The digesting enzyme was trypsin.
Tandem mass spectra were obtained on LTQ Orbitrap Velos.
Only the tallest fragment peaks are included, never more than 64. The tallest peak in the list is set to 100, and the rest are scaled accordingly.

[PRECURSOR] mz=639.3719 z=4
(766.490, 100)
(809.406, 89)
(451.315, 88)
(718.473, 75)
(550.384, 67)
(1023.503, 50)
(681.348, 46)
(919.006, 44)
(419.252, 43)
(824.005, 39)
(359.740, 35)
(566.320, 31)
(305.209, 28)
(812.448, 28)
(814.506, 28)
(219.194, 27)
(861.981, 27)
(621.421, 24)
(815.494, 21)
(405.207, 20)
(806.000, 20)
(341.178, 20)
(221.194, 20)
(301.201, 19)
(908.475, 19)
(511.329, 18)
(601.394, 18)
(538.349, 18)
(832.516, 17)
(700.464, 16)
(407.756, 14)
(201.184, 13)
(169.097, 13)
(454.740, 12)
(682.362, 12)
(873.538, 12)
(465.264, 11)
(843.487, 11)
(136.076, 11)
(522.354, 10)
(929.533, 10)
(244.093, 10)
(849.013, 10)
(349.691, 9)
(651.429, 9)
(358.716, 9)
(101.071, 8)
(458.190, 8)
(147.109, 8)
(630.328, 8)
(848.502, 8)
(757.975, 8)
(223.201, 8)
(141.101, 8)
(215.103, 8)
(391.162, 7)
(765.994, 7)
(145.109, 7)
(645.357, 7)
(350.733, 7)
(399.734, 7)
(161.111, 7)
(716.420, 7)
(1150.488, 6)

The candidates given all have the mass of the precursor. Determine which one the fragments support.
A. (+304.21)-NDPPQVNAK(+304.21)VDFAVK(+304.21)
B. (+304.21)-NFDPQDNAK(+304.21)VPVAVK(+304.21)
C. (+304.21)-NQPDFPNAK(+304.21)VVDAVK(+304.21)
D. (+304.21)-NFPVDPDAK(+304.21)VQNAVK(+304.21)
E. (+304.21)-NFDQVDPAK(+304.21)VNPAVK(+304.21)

E = (+304.21)-NFDQVDPAK(+304.21)VNPAVK(+304.21). For the b and y ions, the match counts are 4 for A, 6 for B, 4 for C, 5 for D and 19 for E.

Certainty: almost certain
Ion assignments: 101.071: Q immonium | 141.101: internal PA-CO | 169.097: internal PA | 215.103: internal VD | 244.093: internal DQ | 305.209: tag ion | 359.740: y(4)(2+) | 391.162: internal FDQ | 419.252: b(1) | 451.315: y(1) | 511.329: y(9)(3+) | 550.384: y(2) | 566.320: b(2) | 601.394: internal PAK(+304.21) | 621.421: y(3) | 681.348: b(3) | 700.464: y(4)-H2O | 716.420: internal DPAK(+304.21) | 718.473: y(4) | 757.975: y(9)-NH3(2+) | 766.490: y(9)(2+) | 809.406: b(4) | 812.448: b(9)(2+) | 814.506: internal PAK(+304.21)VN | 815.494: y(5)-NH3 | 824.005: y(10)(2+) | 832.516: y(5) | 861.981: b(10)(2+) | 873.538: y(11)(2+) | 908.475: b(5) | 919.006: b(11)(2+) | 1023.503: b(6)